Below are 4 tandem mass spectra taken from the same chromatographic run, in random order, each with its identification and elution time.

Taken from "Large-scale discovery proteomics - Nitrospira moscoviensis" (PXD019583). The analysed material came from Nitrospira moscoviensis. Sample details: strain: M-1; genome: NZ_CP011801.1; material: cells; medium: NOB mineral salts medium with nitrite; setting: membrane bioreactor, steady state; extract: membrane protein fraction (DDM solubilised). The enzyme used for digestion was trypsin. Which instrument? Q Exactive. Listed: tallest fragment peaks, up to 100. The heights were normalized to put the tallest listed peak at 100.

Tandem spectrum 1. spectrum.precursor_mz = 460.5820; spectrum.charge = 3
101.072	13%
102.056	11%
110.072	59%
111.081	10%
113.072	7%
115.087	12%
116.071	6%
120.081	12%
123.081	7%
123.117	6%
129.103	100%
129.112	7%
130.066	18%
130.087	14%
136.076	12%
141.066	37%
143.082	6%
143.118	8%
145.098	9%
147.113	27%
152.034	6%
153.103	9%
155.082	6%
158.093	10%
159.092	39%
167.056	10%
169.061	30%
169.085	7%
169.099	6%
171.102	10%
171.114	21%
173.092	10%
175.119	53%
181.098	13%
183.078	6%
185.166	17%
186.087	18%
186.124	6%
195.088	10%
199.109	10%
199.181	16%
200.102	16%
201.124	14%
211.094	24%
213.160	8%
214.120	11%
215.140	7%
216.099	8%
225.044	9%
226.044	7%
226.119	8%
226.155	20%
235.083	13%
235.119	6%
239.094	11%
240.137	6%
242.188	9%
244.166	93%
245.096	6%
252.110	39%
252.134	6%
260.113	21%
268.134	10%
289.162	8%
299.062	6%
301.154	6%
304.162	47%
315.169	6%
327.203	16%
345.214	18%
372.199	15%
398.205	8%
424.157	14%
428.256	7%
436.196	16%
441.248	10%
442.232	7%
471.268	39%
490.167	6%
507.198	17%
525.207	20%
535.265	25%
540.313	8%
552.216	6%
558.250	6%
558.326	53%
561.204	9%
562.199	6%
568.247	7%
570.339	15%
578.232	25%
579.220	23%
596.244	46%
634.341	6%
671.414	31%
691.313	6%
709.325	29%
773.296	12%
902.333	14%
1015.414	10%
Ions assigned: 110.072 = imm H | 129.103 = y1-18 | 130.087 = y1-17 | 147.113 = y1 | 226.155 = y2-18 | 235.083 = b2-17 | 244.166 = y2 | 252.110 = b2 | 315.169 = internal-VNT | 327.203 = y3-18 | 345.214 = y3 | 424.157 = b4 | 441.248 = y4-18 | 442.232 = y4-17 | 507.198 = b5-18 | 525.207 = b5 | 540.313 = y5-18 | 558.326 = y5 | 568.247 = a6 | 578.232 = b6-18 | 579.220 = b6-17 | 596.244 = b6 | 671.414 = y6 | 691.313 = b7-18 | 709.325 = b7
Best candidate: NHGDTALIVNTPK
Posterior probability: 99%
Runners-up: none
RT: 12.8 min

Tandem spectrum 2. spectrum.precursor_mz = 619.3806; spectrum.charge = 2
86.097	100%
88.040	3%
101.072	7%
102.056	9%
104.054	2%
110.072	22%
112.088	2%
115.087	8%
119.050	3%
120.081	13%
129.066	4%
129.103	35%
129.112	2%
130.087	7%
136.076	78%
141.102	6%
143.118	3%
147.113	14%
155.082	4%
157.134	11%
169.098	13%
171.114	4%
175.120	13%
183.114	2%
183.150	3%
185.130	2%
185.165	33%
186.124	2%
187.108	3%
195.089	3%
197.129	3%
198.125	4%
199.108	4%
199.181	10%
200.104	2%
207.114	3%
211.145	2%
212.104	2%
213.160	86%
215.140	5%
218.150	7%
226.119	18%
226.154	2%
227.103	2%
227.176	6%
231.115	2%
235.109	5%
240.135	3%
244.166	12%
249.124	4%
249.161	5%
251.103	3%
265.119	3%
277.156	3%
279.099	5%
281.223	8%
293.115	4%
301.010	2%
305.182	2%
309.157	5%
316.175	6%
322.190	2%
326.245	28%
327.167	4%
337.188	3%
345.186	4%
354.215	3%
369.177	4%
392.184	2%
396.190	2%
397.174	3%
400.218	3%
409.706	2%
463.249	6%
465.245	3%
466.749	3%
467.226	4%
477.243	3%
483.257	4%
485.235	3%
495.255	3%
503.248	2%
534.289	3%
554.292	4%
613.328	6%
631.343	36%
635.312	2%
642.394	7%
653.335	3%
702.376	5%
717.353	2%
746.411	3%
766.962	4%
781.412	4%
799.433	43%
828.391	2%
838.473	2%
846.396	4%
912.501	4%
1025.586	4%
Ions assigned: 86.097 = imm L/I | 101.072 = internal-AG-28 | 129.066 = internal-AG | 129.103 = y1-18 | 130.087 = y1-17 | 141.102 = internal-PA-28 | 147.113 = y1 | 169.098 = internal-PA | 183.150 = internal-LP-28 | 185.165 = a2 | 199.181 = internal-IL-28 | 211.145 = internal-LP | 213.160 = b2 | 218.150 = y2 | 226.119 = internal-PAG | 227.176 = internal-IL | 240.135 = internal-APA | 305.182 = y3 | 316.175 = y7^2 | 326.245 = b3 | 327.167 = internal-PAGT | 337.188 = internal-PAPA | 400.218 = y9^2 | 463.249 = y5 | 485.235 = internal-PAGTSA | 495.255 = internal-PAPAGT | 534.289 = y6 | 613.328 = y7-18 | 631.343 = y7 | 702.376 = y8 | 799.433 = y9
Best candidate: IVILPAPAGTSAK
Posterior probability: 99%
Runners-up: none
RT: 19.8 min

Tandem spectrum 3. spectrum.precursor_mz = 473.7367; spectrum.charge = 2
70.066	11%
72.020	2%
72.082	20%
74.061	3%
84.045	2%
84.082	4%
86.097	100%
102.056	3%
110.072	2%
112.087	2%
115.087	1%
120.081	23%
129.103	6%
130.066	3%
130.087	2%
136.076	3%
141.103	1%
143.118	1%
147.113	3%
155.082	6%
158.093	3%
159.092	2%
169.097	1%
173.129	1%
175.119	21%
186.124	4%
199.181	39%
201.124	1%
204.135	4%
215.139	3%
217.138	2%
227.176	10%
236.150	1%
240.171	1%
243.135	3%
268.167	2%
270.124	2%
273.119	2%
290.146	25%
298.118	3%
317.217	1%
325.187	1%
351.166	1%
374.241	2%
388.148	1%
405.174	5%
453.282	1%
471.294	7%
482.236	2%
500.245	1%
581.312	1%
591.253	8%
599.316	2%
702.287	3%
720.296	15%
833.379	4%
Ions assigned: 84.045 = imm E-18 | 86.097 = imm L/I | 102.056 = imm E | 112.087 = imm R-17 | 158.093 = y1-17 | 159.092 = imm W | 175.119 = y1 | 199.181 = a2 | 215.139 = internal-LE-28 | 227.176 = b2 | 243.135 = internal-LE | 273.119 = y2-17 | 290.146 = y2 | 388.148 = y3-17 | 405.174 = y3 | 591.253 = y4 | 702.287 = y5-18 | 720.296 = y5 | 833.379 = y6
Best candidate: LLEWDDR
Posterior probability: 99%
Runners-up: none
RT: 21.3 min

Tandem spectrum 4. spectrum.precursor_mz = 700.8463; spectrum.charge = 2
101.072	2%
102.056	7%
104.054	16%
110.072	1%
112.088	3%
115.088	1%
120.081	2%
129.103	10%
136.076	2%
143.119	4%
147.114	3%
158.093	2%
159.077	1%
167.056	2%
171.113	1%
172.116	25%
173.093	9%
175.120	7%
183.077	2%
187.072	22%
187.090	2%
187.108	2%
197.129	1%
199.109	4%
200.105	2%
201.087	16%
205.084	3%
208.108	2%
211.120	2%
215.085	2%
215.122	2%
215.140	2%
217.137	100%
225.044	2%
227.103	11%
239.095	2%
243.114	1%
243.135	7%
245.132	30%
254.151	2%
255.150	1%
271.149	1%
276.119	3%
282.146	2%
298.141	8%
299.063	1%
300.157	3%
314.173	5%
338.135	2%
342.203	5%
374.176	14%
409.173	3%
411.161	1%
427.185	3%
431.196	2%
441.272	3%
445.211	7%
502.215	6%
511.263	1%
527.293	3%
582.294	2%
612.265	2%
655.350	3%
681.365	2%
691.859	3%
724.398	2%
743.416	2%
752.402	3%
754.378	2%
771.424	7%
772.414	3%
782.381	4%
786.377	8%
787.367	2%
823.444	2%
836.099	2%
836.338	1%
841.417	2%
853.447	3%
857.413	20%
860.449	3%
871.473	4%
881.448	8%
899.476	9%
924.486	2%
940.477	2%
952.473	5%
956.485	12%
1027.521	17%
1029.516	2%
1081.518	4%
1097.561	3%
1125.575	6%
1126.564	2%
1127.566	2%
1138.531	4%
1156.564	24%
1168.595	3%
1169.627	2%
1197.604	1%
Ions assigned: 101.072 = imm Q | 102.056 = imm E | 104.054 = imm M | 112.088 = imm R-17 | 143.119 = internal-AV-28 | 171.113 = internal-AV | 173.093 = internal-EA-28 | 183.077 = internal-EA-18 | 187.072 = y2-18 | 199.109 = internal-PE-28 | 201.087 = internal-EA | 205.084 = y2 | 215.140 = internal-IE-28 | 217.137 = a2 | 227.103 = internal-PE | 243.135 = internal-IE | 245.132 = b2 | 276.119 = y3 | 282.146 = internal-EAV-18 | 298.141 = internal-PEA | 300.157 = internal-EAV | 314.173 = internal-IEA | 374.176 = b3 | 427.185 = internal-PEAE | 445.211 = b4 | 502.215 = y5 | 511.263 = internal-RQPE | 612.265 = y6-18 | 771.424 = b7 | 786.377 = y7 | 857.413 = y8 | 899.476 = b8 | 956.485 = y9 | 1027.521 = y10 | 1125.575 = b10 | 1156.564 = y11
Best candidate: MIEAVARQPEAEG
Posterior probability: 99%
Runners-up: none
RT: 15.5 min